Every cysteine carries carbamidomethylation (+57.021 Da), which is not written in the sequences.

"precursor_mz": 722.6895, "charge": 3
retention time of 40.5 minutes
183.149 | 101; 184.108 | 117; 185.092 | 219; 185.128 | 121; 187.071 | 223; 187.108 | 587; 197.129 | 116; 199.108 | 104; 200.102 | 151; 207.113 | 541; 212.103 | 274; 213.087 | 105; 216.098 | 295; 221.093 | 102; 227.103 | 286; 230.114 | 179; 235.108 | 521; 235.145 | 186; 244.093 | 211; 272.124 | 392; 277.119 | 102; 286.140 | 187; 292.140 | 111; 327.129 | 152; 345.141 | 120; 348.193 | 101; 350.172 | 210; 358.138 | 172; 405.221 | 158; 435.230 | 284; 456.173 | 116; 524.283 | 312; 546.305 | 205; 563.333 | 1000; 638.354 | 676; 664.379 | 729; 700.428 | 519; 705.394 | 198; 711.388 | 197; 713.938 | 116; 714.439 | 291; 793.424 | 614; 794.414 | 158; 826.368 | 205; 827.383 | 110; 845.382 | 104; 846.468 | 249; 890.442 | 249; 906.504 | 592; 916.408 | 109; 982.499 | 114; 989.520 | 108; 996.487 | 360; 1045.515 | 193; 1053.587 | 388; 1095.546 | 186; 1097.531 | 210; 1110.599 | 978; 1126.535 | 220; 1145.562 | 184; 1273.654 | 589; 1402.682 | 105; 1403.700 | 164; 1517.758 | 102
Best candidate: SVYAQTNEYGFLETPYRK
Certainty: very strong, 99%
PTMs: none
Bonds covered: 10 of 17
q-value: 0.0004
Precursor neutral mass: 2165.047 Da
Residues the ladder does not order: S1-V2, A4-N7, P15-K18
Fragment ions:
187.108,b(2)
327.129,internal-TNE-H2O
345.141,internal-TNE
350.172,b(3)
546.305,y(4)-NH3
563.333,y(4)
664.379,y(5)
793.424,y(6)
906.504,y(7)
1053.587,y(8)
1110.599,y(9)
1273.654,y(10)
1402.682,y(11)

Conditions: Sample details: organism: Escherichia coli prey with Bdellovibrio bacteriovorus predator; strain: B. bacteriovorus HD100 Δbd0875 on E. coli S17-1; material: empty bdelloplasts enriched by Percoll gradient; genotype: predator deletion of bd0875 (MIDAS adhesin). Peptides were produced with trypsin as the protease. Fragmentation was carried out by HCD, with Q Exactive as the instrument.